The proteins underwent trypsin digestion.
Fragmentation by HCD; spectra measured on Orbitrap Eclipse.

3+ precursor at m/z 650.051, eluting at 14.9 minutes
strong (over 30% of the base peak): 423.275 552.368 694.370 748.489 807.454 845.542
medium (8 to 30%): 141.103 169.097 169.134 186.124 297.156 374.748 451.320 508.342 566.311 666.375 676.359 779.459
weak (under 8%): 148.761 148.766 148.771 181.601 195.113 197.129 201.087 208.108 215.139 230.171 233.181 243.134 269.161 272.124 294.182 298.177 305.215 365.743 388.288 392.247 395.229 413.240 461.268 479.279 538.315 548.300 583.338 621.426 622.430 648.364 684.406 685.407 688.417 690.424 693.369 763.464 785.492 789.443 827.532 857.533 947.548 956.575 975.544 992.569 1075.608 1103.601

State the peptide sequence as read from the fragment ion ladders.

From precursor m/z 650.051 and charge 3+, the neutral mass comes to 1947.131 Da.

y series, read from the C-terminus, beginning at water plus a proton (19.018):
y1 451.320: +432.302 = K(+304.21)
y2 552.368: +101.048 = T
y4 748.489: +196.121 = perhaps P + V (order unknown)
y5 845.542: +97.053 = P
Beyond the last y ion, up to the whole peptide (MH+): 1102.60 = an unassigned stretch

b series from the N-terminal end, starting value H+ (1.007):
b1 392.247: +391.240 = S with the terminal +304.21
b2 479.279: +87.032 = S
b3 566.311: +87.032 = S
b4 694.370: +128.059 = Q
b5 807.454: +113.084 = L/I
b7 975.544: +168.090 = perhaps A + P (order unknown)
b8 1103.601: +128.057 = Q

Together the steps give [+304.2071]-SSSQL[168.090]QP[196.121]TK[+304.2071], with each open stretch written as its mass. Any L could be I.

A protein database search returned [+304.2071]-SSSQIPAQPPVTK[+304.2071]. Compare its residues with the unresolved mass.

- PA: calculated 168.090, observed 168.090
- PV: calculated 196.121, observed 196.121
Peptide mass: 1947.129 Da (calculated).

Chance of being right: 0.99
Fragment assignments: int(PA-CO) = 141.10; int(PA) = 169.10; int(PV-CO) = 169.13; int(PP) = 195.11; int(PV) = 197.13; int(PPV) = 294.18; int(PAQ) = 297.16; int(PVT) = 298.18; cleaved tag = 305.22; y4-H2O²⁺ = 365.74; y4²⁺ = 374.75; b1 = 392.25; int(PPVT) = 395.23; y5²⁺ = 423.28; y1 = 451.32; b2-H2O = 461.27; b2 = 479.28; a3 = 538.32; b3-H2O = 548.30; y2 = 552.37; b3 = 566.31; a4 = 666.38; b4-H2O = 676.36; b4 = 694.37; y4 = 748.49; a5 = 779.46; b5-H2O = 789.44; b5 = 807.45; y5-H2O = 827.53; y5 = 845.54; a7 = 947.55; y6-NH3 = 956.58; b7 = 975.54; a8 = 1075.61; b8 = 1103.60